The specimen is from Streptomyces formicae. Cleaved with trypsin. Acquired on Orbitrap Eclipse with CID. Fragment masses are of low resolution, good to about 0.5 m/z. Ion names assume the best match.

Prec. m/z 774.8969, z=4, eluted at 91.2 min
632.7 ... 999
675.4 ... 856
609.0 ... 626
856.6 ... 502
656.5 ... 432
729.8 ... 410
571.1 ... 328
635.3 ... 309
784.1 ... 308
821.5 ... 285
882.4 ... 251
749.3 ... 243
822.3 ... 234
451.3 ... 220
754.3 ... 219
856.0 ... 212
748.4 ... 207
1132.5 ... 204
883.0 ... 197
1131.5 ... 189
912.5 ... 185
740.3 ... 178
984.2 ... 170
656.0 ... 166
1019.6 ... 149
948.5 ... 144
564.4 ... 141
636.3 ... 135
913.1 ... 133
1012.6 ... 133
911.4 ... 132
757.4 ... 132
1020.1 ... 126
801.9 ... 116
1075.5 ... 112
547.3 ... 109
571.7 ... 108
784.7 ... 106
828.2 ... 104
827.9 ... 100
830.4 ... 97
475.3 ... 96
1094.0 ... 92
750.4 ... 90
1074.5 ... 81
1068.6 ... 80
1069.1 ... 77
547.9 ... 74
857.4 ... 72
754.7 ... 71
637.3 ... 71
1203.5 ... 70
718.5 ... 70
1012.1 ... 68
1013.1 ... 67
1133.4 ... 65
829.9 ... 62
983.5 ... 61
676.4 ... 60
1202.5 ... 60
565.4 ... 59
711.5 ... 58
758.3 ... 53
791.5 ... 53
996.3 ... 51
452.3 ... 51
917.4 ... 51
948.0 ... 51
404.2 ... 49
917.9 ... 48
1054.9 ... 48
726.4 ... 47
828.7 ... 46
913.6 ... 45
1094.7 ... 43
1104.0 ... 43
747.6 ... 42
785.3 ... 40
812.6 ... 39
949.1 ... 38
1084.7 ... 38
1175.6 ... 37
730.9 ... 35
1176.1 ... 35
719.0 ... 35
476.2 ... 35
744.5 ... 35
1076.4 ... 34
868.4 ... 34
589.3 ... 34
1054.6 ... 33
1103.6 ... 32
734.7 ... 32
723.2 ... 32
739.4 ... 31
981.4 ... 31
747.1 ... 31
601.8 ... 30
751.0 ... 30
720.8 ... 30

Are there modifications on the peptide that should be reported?
Yes, it is modified: a TMTpro tag on the N-terminus, a TMTpro tag on K1 and carbamidomethylation on C18.

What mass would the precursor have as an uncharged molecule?
Neutral mass = 4 × (m/z − 1.00728) = 3095.558 Da.

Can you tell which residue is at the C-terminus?
R, that is, arginine.

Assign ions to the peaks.
y3 404.2, y4 475.3, y5 635.3, y6 748.4, y7 911.4, y8 1074.5, y9 1131.5, y10 1202.5, y13^2 729.8, b10^2 856.0, b11^2 912.5, b15^2 1094.0, y4+i 476.2, y5+i 636.3

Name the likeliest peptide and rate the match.
[TMTpro]-K[TMTpro]DPNNIYDAALAAGYYLC[Carbamidomethyl]ANDR 99%

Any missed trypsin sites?
missed=1; after K1.